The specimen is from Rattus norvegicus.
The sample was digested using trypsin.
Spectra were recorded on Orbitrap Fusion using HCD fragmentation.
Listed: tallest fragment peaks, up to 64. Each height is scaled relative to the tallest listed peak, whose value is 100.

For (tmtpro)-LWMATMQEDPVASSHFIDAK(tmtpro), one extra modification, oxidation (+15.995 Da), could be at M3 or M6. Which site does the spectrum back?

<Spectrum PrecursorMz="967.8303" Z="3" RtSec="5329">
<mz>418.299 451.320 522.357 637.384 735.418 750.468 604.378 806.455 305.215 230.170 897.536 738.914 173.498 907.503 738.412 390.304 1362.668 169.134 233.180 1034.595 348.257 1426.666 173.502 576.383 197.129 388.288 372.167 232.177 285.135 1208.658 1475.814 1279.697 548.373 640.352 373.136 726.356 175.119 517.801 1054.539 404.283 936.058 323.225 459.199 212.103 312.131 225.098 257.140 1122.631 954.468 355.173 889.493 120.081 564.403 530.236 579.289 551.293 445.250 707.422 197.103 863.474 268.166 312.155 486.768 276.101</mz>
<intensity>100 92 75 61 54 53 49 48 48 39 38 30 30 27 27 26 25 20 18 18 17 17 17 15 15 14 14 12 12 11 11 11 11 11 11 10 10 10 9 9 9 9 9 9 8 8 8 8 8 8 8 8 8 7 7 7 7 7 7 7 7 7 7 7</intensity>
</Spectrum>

Modification at M6 explains b3 at 735.418, b4 at 806.455 and b5 at 907.503; modification at M3 does not. The modification is on M6: (tmtpro)-LWMATM(ox)QEDPVASSHFIDAK(tmtpro).

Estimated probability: 99%
Ions assigned:
120.081  imm(F)
169.134  internal-PV-CO
197.103  internal-SH-CO
197.129  internal-PV
225.098  internal-SH
257.140  internal-HF-CO
268.166  internal-PVA
276.101  internal-M(ox)Q
285.135  internal-HF
305.215  cleaved tag
312.131  internal-SSH
312.155  internal-DPV
372.167  internal-SHF
373.136  internal-QED
390.304  a1
418.299  b1
451.320  y1
459.199  internal-SSHF
517.801  y6++
522.357  y2
576.383  a2
579.289  internal-PVASSH
604.378  b2
637.384  y3
640.352  y9++
707.422  a3
735.418  b3
738.412  y11++
738.914  y11++ M+1
750.468  y4
806.455  b4
889.493  b5-H2O
897.536  y5
907.503  b5
1034.595  y6
1054.539  b6
1208.658  y8
1279.697  y9
1362.668  b9-CH4SO
1426.666  b9
1475.814  y11